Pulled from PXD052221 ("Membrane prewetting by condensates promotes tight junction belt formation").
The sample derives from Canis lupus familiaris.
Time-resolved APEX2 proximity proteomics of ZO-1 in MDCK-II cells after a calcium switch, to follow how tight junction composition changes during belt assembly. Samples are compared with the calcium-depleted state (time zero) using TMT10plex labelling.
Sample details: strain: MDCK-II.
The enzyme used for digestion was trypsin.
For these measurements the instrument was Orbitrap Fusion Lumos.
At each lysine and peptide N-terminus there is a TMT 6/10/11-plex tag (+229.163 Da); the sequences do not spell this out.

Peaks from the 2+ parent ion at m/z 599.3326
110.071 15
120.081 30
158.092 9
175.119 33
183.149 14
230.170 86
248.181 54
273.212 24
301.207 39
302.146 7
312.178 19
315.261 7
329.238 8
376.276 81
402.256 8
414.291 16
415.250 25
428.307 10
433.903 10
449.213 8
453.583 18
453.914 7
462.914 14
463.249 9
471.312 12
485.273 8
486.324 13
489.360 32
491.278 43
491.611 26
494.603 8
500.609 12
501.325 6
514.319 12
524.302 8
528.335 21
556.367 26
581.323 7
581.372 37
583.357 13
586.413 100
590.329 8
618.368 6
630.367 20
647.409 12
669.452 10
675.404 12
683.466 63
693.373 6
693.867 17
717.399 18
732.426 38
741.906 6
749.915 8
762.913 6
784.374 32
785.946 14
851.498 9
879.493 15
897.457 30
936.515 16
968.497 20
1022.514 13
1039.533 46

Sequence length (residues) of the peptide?
Residues: 10.

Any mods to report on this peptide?
None.

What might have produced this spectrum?
ALGGFGFGSR (prob. 99%)

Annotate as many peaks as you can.
175.119  y1
784.374  y8
897.457  y9
301.207  b1
414.291  b2
471.312  b3
528.335  b4
675.404  b5
732.426  b6
879.493  b7
936.515  b8
158.092  y1-NH3
302.146  y3-NH3
449.213  y4-NH3
273.212  a1
647.409  a5
851.498  a7
590.329  p-H2O++
120.081  F immonium
230.170  intact tag